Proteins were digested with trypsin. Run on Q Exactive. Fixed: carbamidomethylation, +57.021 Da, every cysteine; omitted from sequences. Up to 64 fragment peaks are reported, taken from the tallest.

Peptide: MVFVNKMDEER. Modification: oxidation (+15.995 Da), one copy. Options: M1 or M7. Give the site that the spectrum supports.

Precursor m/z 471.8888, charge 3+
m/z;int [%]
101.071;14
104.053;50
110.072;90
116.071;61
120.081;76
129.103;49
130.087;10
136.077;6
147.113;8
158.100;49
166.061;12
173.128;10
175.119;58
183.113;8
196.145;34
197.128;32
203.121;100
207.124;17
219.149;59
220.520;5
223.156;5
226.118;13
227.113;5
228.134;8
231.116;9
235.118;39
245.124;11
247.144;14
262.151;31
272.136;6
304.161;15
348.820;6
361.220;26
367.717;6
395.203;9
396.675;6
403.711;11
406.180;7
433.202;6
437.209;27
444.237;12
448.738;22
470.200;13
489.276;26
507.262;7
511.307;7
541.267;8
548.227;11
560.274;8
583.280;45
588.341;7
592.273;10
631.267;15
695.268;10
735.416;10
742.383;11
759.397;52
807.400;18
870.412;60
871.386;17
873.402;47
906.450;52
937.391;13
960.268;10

Placement on M7 fits y9 2+ at 592.273, y5 at 695.268 and y7 at 937.391; placement on M1 does not. The modification resides on M7; written in full, MVFVNKM[Oxidation]DEER.

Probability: 99%
Assigned peaks:
175.119 → y1
304.161 → y2
433.202 → y3
548.227 → y4
695.268 → y5
937.391 → y7
592.273 → y9 2+
231.116 → b2
631.267 → y5-CH4SO
873.402 → y7-CH4SO
560.274 → y9-CH4SO 2+
203.121 → a2
104.053 → imm M
120.081 → imm F